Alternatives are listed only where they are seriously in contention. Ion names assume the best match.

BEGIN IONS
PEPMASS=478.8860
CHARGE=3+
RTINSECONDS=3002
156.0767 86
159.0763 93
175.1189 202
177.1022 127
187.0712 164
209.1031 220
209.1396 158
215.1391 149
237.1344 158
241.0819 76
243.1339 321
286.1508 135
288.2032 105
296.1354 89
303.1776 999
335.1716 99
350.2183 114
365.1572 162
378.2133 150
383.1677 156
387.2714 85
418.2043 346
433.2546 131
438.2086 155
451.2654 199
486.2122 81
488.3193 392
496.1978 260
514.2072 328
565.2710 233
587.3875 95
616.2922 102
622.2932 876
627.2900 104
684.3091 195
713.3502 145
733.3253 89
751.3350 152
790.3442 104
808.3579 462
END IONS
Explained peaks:
m/z 175.1189: y1
m/z 303.1776: y2
m/z 418.2043: y3
m/z 565.2710: y4
m/z 622.2932: y5
m/z 751.3350: y6
m/z 808.3579: y7
m/z 209.1031: b2
m/z 296.1354: b3
m/z 383.1677: b4
m/z 514.2072: b5
m/z 627.2900: b6
m/z 684.3091: b7
m/z 286.1508: y2-NH3
m/z 733.3253: y6-H2O
m/z 790.3442: y7-H2O
m/z 365.1572: b4-H2O
m/z 496.1978: b5-H2O
m/z 486.2122: a5
m/z 159.0763: internal-GE-CO
m/z 187.0712: internal-GE
Best candidate: AHSSMLGEGFDQR (prob. 99%)
PTMs: none
Elemental formula: C59H91N19O21S
Monoisotopic mass: 1433.6358 Da
Error: +0.3 ppm
Share of listed intensity explained: 66%
Bond coverage: 11 of 12
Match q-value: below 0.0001

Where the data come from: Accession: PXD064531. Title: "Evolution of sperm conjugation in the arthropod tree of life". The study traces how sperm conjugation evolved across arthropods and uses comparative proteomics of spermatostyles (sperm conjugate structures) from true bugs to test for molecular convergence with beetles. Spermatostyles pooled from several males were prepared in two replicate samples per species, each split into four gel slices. Sample conditions: organism: Cuerna striata; material: spermatostyles (pooled from several males); extract: SDS-PAGE gel slice, in-gel tryptic digest; fraction: gel slice 3. Enzyme: trypsin. Which instrument? Orbitrap Fusion Lumos.